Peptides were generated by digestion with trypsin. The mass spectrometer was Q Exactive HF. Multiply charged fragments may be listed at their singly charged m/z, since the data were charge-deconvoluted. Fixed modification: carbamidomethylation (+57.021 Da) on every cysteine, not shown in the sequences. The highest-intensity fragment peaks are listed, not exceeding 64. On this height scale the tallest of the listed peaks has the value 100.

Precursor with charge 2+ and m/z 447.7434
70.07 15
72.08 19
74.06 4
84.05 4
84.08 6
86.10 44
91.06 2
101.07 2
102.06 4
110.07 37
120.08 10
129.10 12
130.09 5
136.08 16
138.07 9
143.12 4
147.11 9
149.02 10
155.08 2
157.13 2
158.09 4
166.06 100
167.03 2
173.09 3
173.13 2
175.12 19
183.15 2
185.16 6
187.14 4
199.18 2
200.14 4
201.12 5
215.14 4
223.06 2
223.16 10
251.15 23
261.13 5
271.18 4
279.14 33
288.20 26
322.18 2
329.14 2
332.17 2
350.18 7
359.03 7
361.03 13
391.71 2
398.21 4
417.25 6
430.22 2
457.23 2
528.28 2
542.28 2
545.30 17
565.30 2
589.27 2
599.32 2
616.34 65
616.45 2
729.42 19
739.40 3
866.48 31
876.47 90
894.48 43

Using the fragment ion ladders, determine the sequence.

For the precursor at m/z 447.7434 in charge state 2+, the neutral mass is 893.472 Da.

y series, read from the C-terminus, beginning at water plus a proton (19.018):
y1 175.12: +156.10 = R
y2 288.20: +113.08 = L/I
y3 417.25: +129.05 = E
y4 545.30: +128.05 = Q
y5 616.34: +71.04 = A
y6 729.42: +113.08 = L/I
Spacing between the final y ion and MH+: 165.06 = H with the terminal +27.99

Series: b; read from: N-terminus; start: a proton (1.007):
b1 166.06: +165.05 = H with the terminal +27.99
b2 279.14: +113.08 = L/I
b3 350.18: +71.04 = A

Spectrum assigned to [+27.9949]-HLAQELR (calc. 893.472 Da). Note that the steps do not separate L from I.

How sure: 0.90
Assigned peaks:
175.12	y1
288.20	y2
417.25	y3
545.30	y4
616.34	y5
729.42	y6
166.06	b1
279.14	b2
350.18	b3
158.09	y1-NH3
271.18	y2-NH3
528.28	y4-NH3
599.32	y5-NH3
261.13	b2-H2O
332.17	b3-H2O
589.27	b5-H2O
138.07	a1
251.15	a2
322.18	a3
894.48	prec
329.14	int. AQE
84.05	Imm-E-H2O
86.10	Imm-L/I
101.07	Imm-Q
102.06	Imm-E
110.07	Imm-H